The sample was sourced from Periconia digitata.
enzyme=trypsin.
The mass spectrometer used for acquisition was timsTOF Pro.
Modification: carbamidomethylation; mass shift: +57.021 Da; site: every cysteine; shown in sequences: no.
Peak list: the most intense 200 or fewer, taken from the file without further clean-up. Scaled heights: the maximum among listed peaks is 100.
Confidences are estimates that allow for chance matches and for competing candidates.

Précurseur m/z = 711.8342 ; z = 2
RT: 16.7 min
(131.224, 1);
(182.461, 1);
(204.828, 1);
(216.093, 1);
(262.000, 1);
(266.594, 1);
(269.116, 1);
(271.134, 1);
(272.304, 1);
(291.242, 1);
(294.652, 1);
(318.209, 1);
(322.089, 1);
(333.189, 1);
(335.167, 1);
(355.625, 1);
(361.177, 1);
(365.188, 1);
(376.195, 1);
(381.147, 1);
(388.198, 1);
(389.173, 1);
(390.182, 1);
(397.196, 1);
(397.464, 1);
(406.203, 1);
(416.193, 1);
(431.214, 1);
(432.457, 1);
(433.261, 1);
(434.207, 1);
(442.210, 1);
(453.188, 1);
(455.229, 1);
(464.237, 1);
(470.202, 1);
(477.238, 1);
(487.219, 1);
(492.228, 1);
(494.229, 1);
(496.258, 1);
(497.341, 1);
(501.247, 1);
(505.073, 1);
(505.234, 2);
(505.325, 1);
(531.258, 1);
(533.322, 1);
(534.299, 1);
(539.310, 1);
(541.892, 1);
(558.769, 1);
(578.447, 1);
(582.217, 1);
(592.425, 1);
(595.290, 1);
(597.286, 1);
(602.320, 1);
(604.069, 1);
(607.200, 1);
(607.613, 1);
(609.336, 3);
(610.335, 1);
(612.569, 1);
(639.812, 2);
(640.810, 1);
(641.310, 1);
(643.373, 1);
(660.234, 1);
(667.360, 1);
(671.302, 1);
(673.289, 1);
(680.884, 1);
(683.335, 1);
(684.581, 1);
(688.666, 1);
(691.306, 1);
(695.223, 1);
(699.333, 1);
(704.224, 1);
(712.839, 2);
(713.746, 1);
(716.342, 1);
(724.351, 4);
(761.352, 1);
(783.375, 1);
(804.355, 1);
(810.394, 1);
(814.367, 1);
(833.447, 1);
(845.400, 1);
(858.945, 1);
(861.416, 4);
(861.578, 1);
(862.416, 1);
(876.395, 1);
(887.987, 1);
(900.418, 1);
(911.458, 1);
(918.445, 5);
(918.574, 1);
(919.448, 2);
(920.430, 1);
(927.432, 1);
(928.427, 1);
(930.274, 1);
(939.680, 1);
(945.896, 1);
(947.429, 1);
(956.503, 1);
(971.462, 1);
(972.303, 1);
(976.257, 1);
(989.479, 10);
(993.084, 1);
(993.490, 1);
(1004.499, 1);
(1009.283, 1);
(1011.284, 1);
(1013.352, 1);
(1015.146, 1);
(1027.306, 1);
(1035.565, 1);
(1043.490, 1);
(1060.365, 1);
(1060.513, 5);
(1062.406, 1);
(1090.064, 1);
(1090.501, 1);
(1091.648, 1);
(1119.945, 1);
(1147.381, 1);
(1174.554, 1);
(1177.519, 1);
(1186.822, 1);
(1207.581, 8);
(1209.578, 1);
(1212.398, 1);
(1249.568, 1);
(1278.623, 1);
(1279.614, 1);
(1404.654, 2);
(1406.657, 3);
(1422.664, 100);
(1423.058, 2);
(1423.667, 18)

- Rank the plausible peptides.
  GSAFAAGHDLYSAR
Match probability: 99%

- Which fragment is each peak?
  1422.664 precursor, 1423.667 precursor+i, 989.479 y9, 1207.581 y11, 918.445 y8, 1060.513 y10, 861.416 y7, 724.351 y6, 609.336 y5, 919.448 y8+i, 639.812 y12(2+), 505.234 b6, 487.219 b6-18, 927.432 b10, 862.416 y7+i, 431.214 y7(2+), 900.418 y8-18, 333.189 y3, 683.335 y13(2+), 595.290 y11-18(2+), 496.258 y4, 434.207 b5, 971.462 y9-18, 1043.490 y10-17, 1177.519 b12, 216.093 b3, 1090.501 b11, 610.335 y5+i, 416.193 b5-18, 1278.623 y12, 381.147 int(AGHD), 928.427 b10+i

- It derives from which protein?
  Deoxyuridine 5'-triphosphate nucleotidohydrolase (PDIGIT_LOCUS5167, A0A9W4XHS9), residues 91 to 104.

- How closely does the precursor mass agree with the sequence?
  Calculated m/z: 711.8417; error: -10.5 ppm.

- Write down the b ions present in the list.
  b3, b5, b6, b10, b11 and b12.

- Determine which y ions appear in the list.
  y3, y4, y5, y6, y7, y8, y9, y10, y11, y12 and y13.